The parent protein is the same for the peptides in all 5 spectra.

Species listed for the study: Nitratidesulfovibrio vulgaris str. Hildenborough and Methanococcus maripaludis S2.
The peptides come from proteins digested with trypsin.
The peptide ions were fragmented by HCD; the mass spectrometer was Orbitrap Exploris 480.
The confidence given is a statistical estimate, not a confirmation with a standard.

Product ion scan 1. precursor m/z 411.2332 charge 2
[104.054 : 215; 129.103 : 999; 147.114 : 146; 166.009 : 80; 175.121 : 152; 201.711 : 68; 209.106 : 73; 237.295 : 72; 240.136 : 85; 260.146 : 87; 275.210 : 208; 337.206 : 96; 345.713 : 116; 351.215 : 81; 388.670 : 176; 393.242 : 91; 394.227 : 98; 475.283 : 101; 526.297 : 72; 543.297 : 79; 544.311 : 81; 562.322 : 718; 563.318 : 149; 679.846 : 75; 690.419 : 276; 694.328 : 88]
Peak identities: 104.054 -> M immonium, 129.103 -> y1-H2O, 147.114 -> y1, 260.146 -> b2, 275.210 -> y2, 345.713 -> y6 2+, 544.311 -> y5-H2O, 562.322 -> y5, 690.419 -> y6
Possible peptides:
1. MKSAEKK | 99%

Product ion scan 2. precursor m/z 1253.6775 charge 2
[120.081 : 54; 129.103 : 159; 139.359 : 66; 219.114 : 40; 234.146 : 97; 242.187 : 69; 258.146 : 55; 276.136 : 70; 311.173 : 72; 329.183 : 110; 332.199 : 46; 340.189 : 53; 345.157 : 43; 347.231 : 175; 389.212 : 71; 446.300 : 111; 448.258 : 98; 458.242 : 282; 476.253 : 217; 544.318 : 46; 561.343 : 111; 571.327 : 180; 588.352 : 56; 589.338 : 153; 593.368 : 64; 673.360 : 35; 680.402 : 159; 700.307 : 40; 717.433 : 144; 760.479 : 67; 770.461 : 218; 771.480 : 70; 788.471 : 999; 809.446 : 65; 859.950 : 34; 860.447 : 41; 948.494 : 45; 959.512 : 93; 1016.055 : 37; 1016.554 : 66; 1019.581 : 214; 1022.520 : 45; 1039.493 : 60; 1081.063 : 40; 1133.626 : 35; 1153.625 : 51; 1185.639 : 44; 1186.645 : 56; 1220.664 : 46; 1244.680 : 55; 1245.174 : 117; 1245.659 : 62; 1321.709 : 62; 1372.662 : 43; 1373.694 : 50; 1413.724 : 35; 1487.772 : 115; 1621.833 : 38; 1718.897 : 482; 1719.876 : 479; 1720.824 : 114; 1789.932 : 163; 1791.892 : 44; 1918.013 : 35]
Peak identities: 120.081 -> F immonium, 129.103 -> y1-H2O, 219.114 -> internal-AF, 234.146 -> y2, 242.187 -> internal-LK, 258.146 -> b3, 276.136 -> internal-GAF, 311.173 -> b4-H2O, 329.183 -> b4, 332.199 -> internal-AFL, 340.189 -> internal-PLE, 345.157 -> internal-GWT, 347.231 -> y3, 446.300 -> y4, 448.258 -> a5, 458.242 -> b5-H2O, 476.253 -> b5, 561.343 -> a6, 571.327 -> b6-H2O, 589.338 -> b6, 593.368 -> y5, 673.360 -> internal-PLESFV, 680.402 -> y6, 717.433 -> b7, 760.479 -> a8, 770.461 -> b8-H2O, 788.471 -> b8, 809.446 -> y7, 859.950 -> y16 2+, 860.447 -> y16 2+ iso1, 948.494 -> b19-H2O 2+, 959.512 -> y18 2+, 1016.055 -> y19 2+, 1016.554 -> y19 2+ iso1, 1019.581 -> y9, 1022.520 -> b20-NH3 2+, 1133.626 -> y10, 1153.625 -> y22 2+, 1185.639 -> b12, 1186.645 -> b12 iso1, 1220.664 -> y11, 1244.680 -> p-H2O 2+, 1245.174 -> p-NH3 2+, 1321.709 -> y12, 1487.772 -> b15, 1621.833 -> y15, 1718.897 -> y16, 1789.932 -> y17, 1918.013 -> y18
Possible peptides:
1. SIGAFLKAPGGWTSNPLESFVLSK | 99%

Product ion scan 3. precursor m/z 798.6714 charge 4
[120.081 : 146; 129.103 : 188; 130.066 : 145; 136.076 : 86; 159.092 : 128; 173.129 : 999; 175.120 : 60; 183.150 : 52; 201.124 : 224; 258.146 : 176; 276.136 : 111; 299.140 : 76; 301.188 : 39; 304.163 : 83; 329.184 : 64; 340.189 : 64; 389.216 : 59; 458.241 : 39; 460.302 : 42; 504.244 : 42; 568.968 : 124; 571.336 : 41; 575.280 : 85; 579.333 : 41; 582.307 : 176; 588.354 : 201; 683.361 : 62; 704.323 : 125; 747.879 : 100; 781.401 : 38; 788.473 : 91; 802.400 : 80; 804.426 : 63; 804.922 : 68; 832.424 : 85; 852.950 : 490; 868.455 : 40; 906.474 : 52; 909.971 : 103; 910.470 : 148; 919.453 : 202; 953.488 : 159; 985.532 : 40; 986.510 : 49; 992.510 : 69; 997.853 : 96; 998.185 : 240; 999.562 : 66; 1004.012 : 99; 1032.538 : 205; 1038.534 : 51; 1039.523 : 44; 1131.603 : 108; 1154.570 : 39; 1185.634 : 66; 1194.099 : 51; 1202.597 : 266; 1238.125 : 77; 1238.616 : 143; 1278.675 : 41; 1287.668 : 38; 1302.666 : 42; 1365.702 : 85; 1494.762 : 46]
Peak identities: 120.081 -> F immonium, 159.092 -> W immonium, 173.129 -> a2, 175.120 -> y1, 201.124 -> b2, 258.146 -> b3, 276.136 -> internal-GAF, 301.188 -> a4, 304.163 -> y2, 329.184 -> b4, 340.189 -> internal-PLE, 458.241 -> b5-H2O, 504.244 -> y4, 568.968 -> y15 3+, 571.336 -> b6-H2O, 575.280 -> y5, 683.361 -> y12 2+, 704.323 -> y6, 747.879 -> y13 2+, 788.473 -> b8, 804.426 -> y14 2+, 804.922 -> y14 2+ iso1, 832.424 -> y7, 852.950 -> y15 2+, 868.455 -> y24 3+, 909.971 -> y16 2+, 910.470 -> y16 2+ iso1, 919.453 -> y8, 953.488 -> y17 2+, 997.853 -> y28 3+, 998.185 -> y28 3+ iso1, 999.562 -> b11, 1004.012 -> y18 2+, 1032.538 -> y9, 1131.603 -> y10, 1185.634 -> b12, 1194.099 -> y22-NH3 2+, 1202.597 -> y22 2+, 1238.125 -> y23 2+, 1238.616 -> y23 2+ iso1, 1278.675 -> y11, 1365.702 -> y12, 1494.762 -> y13
Possible peptides:
1. SIGAFLKAPGGWTSNPLESFVLSKEAAEER | 99%

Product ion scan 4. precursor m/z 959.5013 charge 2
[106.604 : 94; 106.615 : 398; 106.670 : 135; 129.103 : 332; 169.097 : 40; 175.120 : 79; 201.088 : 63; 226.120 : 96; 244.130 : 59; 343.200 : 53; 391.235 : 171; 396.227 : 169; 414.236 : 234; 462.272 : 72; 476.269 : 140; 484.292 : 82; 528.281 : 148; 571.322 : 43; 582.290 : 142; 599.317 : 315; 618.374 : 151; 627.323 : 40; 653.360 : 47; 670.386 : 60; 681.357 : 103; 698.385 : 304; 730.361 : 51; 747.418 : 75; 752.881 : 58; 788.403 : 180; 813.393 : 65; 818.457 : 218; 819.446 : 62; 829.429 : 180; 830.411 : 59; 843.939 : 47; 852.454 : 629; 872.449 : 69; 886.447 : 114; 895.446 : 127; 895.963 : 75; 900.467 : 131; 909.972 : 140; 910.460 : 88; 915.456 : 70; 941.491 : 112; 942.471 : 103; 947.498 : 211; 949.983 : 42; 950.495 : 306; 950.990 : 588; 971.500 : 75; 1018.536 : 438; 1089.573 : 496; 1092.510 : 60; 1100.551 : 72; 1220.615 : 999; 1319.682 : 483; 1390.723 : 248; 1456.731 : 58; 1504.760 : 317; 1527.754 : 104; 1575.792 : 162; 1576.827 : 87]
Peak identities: 129.103 -> y1-H2O, 169.097 -> internal-AP, 201.088 -> internal-AE, 244.130 -> internal-DK, 343.200 -> b3, 391.235 -> y3, 396.227 -> b4-H2O, 414.236 -> b4, 462.272 -> y4, 528.281 -> b5, 571.322 -> a6, 582.290 -> b6-NH3, 599.317 -> b6, 618.374 -> y5, 670.386 -> a7, 681.357 -> b7-NH3, 698.385 -> b7, 747.418 -> y6, 752.881 -> y14 2+, 788.403 -> y15 2+, 818.457 -> y7, 829.429 -> b8, 843.939 -> y16-NH3 2+, 852.454 -> y16 2+, 886.447 -> b17 2+, 900.467 -> b9, 909.972 -> y17 2+, 947.498 -> y8, 950.495 -> p-H2O 2+, 950.990 -> p-NH3 2+, 971.500 -> b10, 1018.536 -> y9, 1089.573 -> y10, 1100.551 -> b11, 1220.615 -> y11, 1319.682 -> y12, 1390.723 -> y13, 1456.731 -> b14, 1504.760 -> y14, 1527.754 -> b15, 1575.792 -> y15
Possible peptides:
1. VDKANAVMAAEAERAPFK | 99%

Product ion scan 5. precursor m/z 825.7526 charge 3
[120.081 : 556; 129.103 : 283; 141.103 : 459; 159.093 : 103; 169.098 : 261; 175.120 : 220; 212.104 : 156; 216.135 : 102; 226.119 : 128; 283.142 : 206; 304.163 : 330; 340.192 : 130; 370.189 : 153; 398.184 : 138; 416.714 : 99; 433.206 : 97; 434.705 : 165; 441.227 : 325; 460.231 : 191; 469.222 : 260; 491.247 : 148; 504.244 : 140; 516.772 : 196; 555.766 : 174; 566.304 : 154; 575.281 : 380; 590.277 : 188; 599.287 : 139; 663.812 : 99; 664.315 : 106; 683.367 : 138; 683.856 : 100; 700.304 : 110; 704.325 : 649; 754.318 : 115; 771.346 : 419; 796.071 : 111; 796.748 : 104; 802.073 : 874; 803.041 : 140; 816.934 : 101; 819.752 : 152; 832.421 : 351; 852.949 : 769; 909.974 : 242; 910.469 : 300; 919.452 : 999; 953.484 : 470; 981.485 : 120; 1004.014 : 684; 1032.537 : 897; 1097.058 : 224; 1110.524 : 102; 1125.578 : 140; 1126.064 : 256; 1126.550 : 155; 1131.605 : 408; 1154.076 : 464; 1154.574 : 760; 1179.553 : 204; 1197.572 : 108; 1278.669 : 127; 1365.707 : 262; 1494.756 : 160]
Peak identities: 120.081 -> F immonium, 141.103 -> a2, 159.093 -> W immonium, 169.098 -> b2, 175.120 -> y1, 212.104 -> internal-NP, 216.135 -> internal-SK, 226.119 -> b3, 283.142 -> b4, 304.163 -> y2, 398.184 -> internal-PGGW, 416.714 -> y7 2+, 433.206 -> y3, 441.227 -> a5, 460.231 -> y8 2+, 469.222 -> b5, 504.244 -> y4, 516.772 -> y9 2+, 566.304 -> y10 2+, 575.281 -> y5, 704.325 -> y6, 754.318 -> b8-NH3, 771.346 -> b8, 802.073 -> y22 3+, 819.752 -> p-H2O 3+, 832.421 -> y7, 852.949 -> y15 2+, 909.974 -> y16 2+, 910.469 -> y16 2+ iso1, 919.452 -> y8, 953.484 -> y17 2+, 981.485 -> b10, 1004.014 -> y18 2+, 1032.537 -> y9, 1097.058 -> y19 2+, 1110.524 -> b11, 1131.605 -> y10, 1154.076 -> y21 2+, 1154.574 -> y21 2+ iso1, 1179.553 -> b12-H2O, 1278.669 -> y11, 1365.707 -> y12, 1494.756 -> y13
Possible peptides:
1. APGGWTSNPLESFVLSKEAAEER | 95%
2. PAGGWTSNPLESFVLSKEAAEER | 5%
These differ by one swap of neighbours.

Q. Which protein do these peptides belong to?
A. UPF0324 membrane protein DVU_0943 (DVU_0943, Q72DI6, Nitratidesulfovibrio vulgaris).

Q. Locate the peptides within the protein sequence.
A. VDKANAVMAAEAERAPFK (55-72), SIGAFLKAPGGWTSNPLESFVLSK (96-119), SIGAFLKAPGGWTSNPLESFVLSKEAAEER (96-125), APGGWTSNPLESFVLSKEAAEER (103-125), MKSAEKK (182-188).

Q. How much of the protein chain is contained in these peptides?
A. 55 out of 579 residues (9%).